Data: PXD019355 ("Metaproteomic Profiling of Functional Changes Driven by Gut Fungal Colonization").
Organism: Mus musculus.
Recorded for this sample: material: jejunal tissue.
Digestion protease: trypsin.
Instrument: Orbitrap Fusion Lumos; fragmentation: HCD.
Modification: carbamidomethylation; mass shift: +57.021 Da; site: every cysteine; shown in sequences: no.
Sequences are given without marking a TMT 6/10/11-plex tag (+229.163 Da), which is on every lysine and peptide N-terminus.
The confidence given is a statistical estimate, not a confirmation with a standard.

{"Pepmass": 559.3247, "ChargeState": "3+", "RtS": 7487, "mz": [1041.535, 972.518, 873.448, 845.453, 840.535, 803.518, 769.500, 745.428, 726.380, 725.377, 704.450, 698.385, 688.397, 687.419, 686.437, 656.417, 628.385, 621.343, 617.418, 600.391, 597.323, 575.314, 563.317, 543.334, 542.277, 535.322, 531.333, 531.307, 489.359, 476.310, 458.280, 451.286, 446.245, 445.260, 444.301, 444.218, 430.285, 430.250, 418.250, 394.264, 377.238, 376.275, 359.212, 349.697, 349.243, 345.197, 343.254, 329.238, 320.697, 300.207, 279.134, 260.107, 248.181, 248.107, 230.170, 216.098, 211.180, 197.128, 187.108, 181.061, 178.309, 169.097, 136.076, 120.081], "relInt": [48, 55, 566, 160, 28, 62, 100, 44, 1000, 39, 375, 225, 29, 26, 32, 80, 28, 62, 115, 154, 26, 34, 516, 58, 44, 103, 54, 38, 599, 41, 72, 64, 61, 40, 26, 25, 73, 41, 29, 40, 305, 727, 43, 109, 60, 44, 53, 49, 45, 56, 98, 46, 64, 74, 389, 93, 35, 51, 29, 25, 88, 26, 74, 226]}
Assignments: 376.275: y1 +K, 489.359: y2 +L, 617.418: y3 +Q, 704.450: y4 +S, 803.518: y5 +V, 377.238: b1 +F, 563.317: b2 +W, 726.380: b3 +Y, 873.448: b4 +F, 972.518: b5 +V, 600.391: y3-NH3, 686.437: y4-H2O, 687.419: y4-NH3, 1041.535: b6-H2O, 349.243: a1, 535.322: a2, 698.385: a3, 845.453: a4, 169.097: int VS-H2O, 187.108: int VS, 216.098: int SQ, 120.081: F immonium, 136.076: Y immonium, 230.170: intact tag
Peptide call: FWYFVSQLK [99%]
Monoisotopic mass: 1674.9539 Da | Mass error: -1.0 ppm | Share of listed intensity explained: 74% | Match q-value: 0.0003 | Protein: Large ribosomal subunit protein eL20 (Rpl18a, P62717) | Residues: 44-52 | Precursor neutral mass: 1674.952 Da | Residues whose order the peaks leave open: none